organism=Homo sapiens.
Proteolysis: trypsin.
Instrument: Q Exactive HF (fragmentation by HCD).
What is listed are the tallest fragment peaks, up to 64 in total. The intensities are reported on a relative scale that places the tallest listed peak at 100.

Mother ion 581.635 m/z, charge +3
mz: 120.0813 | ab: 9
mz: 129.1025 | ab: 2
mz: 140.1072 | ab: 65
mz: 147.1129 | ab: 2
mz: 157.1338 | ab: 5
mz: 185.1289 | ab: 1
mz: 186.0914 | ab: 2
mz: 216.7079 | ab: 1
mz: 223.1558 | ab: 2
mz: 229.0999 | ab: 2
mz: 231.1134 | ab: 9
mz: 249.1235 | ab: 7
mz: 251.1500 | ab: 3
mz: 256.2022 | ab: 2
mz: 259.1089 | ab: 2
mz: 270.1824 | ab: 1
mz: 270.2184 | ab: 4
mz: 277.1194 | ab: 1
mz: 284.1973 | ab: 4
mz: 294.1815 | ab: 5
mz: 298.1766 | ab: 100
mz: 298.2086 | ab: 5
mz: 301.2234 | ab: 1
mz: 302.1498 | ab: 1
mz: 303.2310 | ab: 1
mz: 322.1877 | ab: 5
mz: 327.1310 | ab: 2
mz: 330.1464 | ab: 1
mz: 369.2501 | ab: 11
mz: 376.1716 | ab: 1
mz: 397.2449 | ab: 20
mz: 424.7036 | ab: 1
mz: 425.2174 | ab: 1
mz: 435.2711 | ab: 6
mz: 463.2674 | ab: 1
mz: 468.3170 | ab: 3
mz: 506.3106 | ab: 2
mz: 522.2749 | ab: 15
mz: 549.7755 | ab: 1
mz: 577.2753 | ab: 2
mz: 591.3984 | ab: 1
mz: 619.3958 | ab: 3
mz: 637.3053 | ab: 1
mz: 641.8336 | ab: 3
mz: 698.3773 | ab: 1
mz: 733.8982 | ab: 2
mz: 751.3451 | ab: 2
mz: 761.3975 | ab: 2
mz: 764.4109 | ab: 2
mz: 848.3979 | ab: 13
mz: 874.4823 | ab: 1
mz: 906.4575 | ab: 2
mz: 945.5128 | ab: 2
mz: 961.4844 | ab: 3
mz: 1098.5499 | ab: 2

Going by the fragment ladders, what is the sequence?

From precursor m/z 581.635 and charge 3+, the neutral mass comes to 1741.883 Da.

y ions read from the C-terminal end; the starting point is water plus a proton (19.018):
y1 147.1129: +128.0951 = K
y2 294.1815: +147.0686 = F
y3 425.2174: +131.0359 = M
y4 522.2749: +97.0575 = P
y5 637.3053: +115.0304 = D
y6 751.3451: +114.0398 = N
y7 848.3979: +97.0528 = P
y8 961.4844: +113.0865 = L/I
y9 1098.5499: +137.0655 = H
How far from the last y ion to MH+? 644.34 = an unread stretch

Result: <644.34>HLPNDPMFK, incomplete where a mass is shown. L is written for L/I.

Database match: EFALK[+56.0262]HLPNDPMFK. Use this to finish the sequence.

644.34 Da is EFALK[+56.0262], whose residues add up to 644.353.
Whole peptide: calculated 1741.886 Da, measured 1741.883.

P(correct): 0.90
Marked peaks:
120.0813 → immonium F
129.1025 → y1-H2O
147.1129 → y1
249.1235 → a2
259.1089 → b2-H2O
277.1194 → b2
294.1815 → y2
327.1310 → PND internal
330.1464 → b3-H2O
369.2501 → ALK[+56.0262] internal
376.1716 → y6²⁺
424.7036 → y7²⁺
425.2174 → y3
435.2711 → LK[+56.0262]H internal
506.3106 → ALK[+56.0262]H internal
522.2749 → y4
549.7755 → y9²⁺
637.3053 → y5
641.8336 → y10²⁺
698.3773 → y11²⁺
733.8982 → y12²⁺
751.3451 → y6
764.4109 → b6-H2O
848.3979 → y7
961.4844 → y8
1098.5499 → y9